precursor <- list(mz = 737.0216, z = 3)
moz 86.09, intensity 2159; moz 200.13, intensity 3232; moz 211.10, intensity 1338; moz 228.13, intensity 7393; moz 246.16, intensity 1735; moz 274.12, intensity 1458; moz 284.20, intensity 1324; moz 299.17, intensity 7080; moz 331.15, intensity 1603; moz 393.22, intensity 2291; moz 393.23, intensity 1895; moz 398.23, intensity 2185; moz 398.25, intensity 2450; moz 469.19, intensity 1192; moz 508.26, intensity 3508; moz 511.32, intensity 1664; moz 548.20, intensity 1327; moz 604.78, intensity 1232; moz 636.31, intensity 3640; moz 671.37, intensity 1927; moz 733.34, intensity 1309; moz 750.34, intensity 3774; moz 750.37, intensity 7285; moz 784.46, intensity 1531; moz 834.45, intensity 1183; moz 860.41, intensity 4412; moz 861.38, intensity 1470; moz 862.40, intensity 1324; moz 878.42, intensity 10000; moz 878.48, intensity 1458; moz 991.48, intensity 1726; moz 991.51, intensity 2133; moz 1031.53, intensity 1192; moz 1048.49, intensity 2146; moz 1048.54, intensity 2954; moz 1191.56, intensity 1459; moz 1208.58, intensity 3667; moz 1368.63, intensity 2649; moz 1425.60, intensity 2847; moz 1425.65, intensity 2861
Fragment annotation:
ion	m/z
y2	246.16
y3	393.22
y5	636.31
y7	878.42
y8	991.48
y10 2+	604.78
y12	1425.60
b2	228.13
b3	299.17
b4	398.25
b5	511.32
y7-H2O	860.41
y7-NH3	861.38
int(LC(+57.02))	274.12
int(LAV)	284.20
Peptide candidates: {"NLAVLC(+57.02)LGC(+57.02)C(+57.02)GLQNQDFAR": 0.99}
Modified residues: carbamidomethylation on C6, carbamidomethylation on C9 and carbamidomethylation on C10
Elemental formula: C91H149N29O29S3
Precursor mass error: +8.7 ppm
Intensity explained: 47%
Protein match: Condensin complex subunit 3 (NCAPG, Q9BPX3)
Position in protein: 602-620

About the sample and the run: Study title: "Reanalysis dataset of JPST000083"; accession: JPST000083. The sample was prepared from Homo sapiens. Enzyme used for proteolysis: trypsin. Data were collected on TripleTOF 5600.